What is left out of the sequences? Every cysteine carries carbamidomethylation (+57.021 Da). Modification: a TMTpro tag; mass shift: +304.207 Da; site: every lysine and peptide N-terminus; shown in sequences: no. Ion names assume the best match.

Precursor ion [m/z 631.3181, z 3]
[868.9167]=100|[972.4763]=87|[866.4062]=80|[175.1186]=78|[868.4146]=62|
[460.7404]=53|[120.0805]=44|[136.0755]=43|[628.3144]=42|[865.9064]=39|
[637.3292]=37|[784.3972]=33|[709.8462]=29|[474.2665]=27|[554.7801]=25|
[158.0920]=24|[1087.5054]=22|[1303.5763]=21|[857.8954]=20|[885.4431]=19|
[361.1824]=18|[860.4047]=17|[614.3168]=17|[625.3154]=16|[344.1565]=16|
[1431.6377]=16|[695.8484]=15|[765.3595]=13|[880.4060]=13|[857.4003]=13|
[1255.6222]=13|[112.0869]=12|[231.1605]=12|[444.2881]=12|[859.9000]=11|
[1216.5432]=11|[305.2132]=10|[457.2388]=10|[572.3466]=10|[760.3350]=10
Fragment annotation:
m/z 175.1186: y1
m/z 361.1824: y3
m/z 474.2665: y4
m/z 637.3292: y5
m/z 784.3972: y6
m/z 885.4431: y7
m/z 972.4763: y8
m/z 1087.5054: y9
m/z 1216.5432: y10
m/z 1303.5763: y11
m/z 1431.6377: y12
m/z 231.1605: b1++
m/z 460.7404: b5++
m/z 554.7801: b7++
m/z 1255.6222: b8
m/z 628.3144: b8++
m/z 709.8462: b9++
m/z 158.0920: y1-NH3
m/z 344.1565: y3-NH3
m/z 457.2388: y4-NH3
m/z 868.4146: y7-NH3
m/z 572.3466: b2-NH3
m/z 625.3154: p-H2O+++
m/z 112.0869: immonium R-NH3
m/z 120.0805: immonium F
m/z 136.0755: immonium Y
m/z 305.2132: tag ion
Putative IDs:
- RQSEDSTFYLGER (high, 99%)
Mods: only the fixed ones | Calculated mass: 1890.9396 Da | Precursor mass error: -3.8 ppm | Matched intensity: 69% | Backbone bonds with an ion: 11 of 12 | Taxon: Homo sapiens

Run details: The analysed material came from Homo sapiens. The peptides result from digestion with trypsin. Setup: Orbitrap Exploris 480, HCD.